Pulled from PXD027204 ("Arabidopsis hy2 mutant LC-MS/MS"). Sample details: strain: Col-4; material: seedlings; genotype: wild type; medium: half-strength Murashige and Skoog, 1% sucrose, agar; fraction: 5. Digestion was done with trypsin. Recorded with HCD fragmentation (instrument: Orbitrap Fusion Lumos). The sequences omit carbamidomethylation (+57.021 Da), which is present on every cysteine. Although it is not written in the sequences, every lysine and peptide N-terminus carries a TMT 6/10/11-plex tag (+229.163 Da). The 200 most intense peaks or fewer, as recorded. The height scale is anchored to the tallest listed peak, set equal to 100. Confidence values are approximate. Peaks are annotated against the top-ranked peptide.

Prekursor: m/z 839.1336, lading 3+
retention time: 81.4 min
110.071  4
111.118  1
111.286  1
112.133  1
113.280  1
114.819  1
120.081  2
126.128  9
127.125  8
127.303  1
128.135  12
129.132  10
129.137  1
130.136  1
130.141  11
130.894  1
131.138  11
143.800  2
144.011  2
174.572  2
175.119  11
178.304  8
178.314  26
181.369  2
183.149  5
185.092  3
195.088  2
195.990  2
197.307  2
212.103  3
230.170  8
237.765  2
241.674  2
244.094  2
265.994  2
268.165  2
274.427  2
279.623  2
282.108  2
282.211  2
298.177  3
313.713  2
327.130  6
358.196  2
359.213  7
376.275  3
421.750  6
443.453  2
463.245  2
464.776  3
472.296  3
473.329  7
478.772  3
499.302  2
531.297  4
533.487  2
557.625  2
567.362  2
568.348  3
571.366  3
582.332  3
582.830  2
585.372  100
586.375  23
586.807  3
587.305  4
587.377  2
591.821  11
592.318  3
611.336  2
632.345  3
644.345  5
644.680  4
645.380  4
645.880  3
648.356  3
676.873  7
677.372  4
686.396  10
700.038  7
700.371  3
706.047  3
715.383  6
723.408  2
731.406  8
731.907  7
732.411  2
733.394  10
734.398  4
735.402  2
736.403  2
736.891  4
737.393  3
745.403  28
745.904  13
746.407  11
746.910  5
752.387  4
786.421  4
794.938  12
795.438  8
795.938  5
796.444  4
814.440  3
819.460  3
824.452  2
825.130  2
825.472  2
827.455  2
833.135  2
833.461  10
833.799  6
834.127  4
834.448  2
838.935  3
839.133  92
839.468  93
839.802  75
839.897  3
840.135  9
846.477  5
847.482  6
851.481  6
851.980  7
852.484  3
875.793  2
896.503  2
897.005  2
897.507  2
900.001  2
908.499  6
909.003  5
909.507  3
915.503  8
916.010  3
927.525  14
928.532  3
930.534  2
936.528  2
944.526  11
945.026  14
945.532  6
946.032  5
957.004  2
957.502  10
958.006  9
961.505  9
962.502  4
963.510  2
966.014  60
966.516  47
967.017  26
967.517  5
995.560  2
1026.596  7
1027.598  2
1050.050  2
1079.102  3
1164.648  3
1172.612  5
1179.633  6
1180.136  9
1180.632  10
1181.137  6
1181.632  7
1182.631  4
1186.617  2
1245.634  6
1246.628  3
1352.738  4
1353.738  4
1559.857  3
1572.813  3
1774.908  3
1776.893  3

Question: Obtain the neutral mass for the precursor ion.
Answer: By the relation M = (m/z − 1.00728) × 3, M is 2514.379 Da.

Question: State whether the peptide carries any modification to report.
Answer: Modifications to report: none.

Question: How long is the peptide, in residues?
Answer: 20 amino acid residues.

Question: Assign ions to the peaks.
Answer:
H immonium	110.071
tag reporter	126.128
tag reporter	127.125
tag reporter	128.135
tag reporter	129.132
tag reporter	129.137
tag reporter	130.136
tag reporter	130.141
tag reporter	131.138
y1	175.119
int PS	185.092
int GH	195.088
int NP	212.103
tag ion	230.170
int PSI	298.177
int NDP	327.130
b1	359.213
b5²⁺	421.750
b2	472.296
b6²⁺	478.772
y5-H2O	567.362
y5-NH3	568.348
b3	571.366
y10²⁺	582.332
y10²⁺+i	582.830
y5	585.372
y5+i	586.375
y5+2i	587.377
b8²⁺	591.821
b8²⁺+i	592.318
b9²⁺	648.356
b10²⁺	676.873
b10²⁺+i	677.372
b4	686.396
b11-NH3²⁺	736.891
b11-NH3²⁺+i	737.393
b11²⁺	745.403
b11²⁺+i	745.904
b11²⁺+2i	746.407
b11²⁺+3i	746.910
b12-NH3²⁺	786.421
b12²⁺	794.938
b12²⁺+i	795.438
b12²⁺+2i	795.938
b12²⁺+3i	796.444
y7	814.440
precursor-H2O³⁺	833.135
precursor-NH3³⁺	833.461
precursor-NH3³⁺+i	833.799
precursor-NH3³⁺+2i	834.127
precursor³⁺	839.133
precursor³⁺+i	839.468
precursor³⁺+2i	839.802
precursor³⁺+3i	840.135
b13²⁺	851.481
b13²⁺+i	851.980
b13²⁺+2i	852.484
b14²⁺	908.499
b14²⁺+i	909.003
b14²⁺+2i	909.507
y16²⁺	915.503
y16²⁺+i	916.010
y8	927.525
y8+i	928.532
b15-H2O²⁺	957.004
b15-NH3²⁺	957.502
b15-NH3²⁺+i	958.006
b15²⁺	966.014
b15²⁺+i	966.516
b15²⁺+2i	967.017
b15²⁺+3i	967.517
y9	1026.596
y9+i	1027.598
y19²⁺	1079.102
b10	1352.738
b10+i	1353.738
y14	1559.857

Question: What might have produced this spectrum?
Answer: ELVDRNPELGHVLNDPSILR, probability 99%
Probably mixed in: ATETTIDQTLPIGTSQADQTPSLVSDKDDQTPK [z=5] - y1 376.275, y2 473.329, b3 531.297, b4 632.345, b5 733.394, b6 846.477, b7 961.505